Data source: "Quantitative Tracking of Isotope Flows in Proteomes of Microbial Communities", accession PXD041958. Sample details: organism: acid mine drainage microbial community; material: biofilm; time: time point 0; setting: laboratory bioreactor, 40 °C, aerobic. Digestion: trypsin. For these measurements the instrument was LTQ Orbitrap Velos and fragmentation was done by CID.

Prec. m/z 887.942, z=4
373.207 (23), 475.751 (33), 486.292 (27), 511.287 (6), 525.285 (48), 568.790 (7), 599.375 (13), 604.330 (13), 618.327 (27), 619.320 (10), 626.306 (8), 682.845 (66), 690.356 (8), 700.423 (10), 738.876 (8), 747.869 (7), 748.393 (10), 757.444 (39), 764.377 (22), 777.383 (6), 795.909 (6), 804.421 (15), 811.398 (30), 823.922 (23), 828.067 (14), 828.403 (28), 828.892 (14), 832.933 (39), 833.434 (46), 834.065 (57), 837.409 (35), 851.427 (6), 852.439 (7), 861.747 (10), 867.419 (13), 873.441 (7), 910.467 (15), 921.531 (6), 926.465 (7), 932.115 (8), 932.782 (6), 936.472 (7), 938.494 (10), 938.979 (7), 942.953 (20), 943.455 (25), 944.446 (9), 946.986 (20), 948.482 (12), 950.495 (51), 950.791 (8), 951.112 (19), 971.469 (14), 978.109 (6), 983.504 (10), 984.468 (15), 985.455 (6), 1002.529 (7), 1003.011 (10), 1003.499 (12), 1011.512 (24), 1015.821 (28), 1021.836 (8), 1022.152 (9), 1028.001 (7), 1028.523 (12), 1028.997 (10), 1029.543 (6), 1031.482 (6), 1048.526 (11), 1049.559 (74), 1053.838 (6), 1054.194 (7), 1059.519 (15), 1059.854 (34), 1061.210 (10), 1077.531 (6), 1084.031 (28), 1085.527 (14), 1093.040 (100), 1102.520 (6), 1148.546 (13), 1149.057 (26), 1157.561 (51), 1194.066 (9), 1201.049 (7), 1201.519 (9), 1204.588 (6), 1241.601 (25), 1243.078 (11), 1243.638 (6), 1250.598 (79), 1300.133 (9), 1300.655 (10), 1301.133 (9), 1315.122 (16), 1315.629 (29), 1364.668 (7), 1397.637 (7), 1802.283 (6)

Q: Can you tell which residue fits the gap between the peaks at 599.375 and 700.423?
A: Taking the difference yields 101.048, in agreement with threonine (T), residue mass 101.048.

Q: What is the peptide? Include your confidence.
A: VIDHSGVEIVWEYEDIGLDCLDKYGTLLPEK
Confidence: very strong

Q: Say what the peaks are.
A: 373.21 y3+; 486.29 y4+; 599.38 y5+; 700.42 y6+; 757.44 y7+; 804.42 y14++; 832.93 y15++; 946.99 y17++; 1011.51 y18++; 1093.04 y19++; 1157.56 y20++; 1250.60 y21++; 834.07 y21+++; 1300.13 y22++; 837.41 b8+; 950.50 b9+; 475.75 b9++; 1049.56 b10+; 525.29 b10++; 618.33 b11++; 1364.67 b12+; 682.85 b12++; 764.38 b13++; 828.89 b14++; 942.95 b16++; 971.47 b17++; 1028.00 b18++; 1085.53 b19++; 1315.12 b23++; 1021.84 b27+++; 1059.52 b28+++; 738.88 y13-H2O++; 795.91 y14-NH3++; 823.92 y15-H2O++; 1084.03 y19-H2O++; 1148.55 y20-H2O++; 1149.06 y20-NH3++; 1241.60 y21-H2O++; 833.43 y15++ 13C; 943.46 b16++ 13C; 1059.85 b28+++ 13C; 1315.63 b23++ 13C

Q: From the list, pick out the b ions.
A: b8, b9, b10, b11, b12, b13, b14, b16, b17, b18, b19, b23, b27 and b28.

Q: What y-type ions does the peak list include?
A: y3, y4, y5, y6, y7, y14, y15, y17, y18, y19, y20, y21 and y22.

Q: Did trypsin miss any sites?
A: 1 skipped, after K23.

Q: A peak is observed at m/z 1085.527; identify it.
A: The peak at m/z 1085.527 is assigned to b19++, which represents the first 19 residues (VIDHSGVEIVWEYEDIGLD), charge 2+.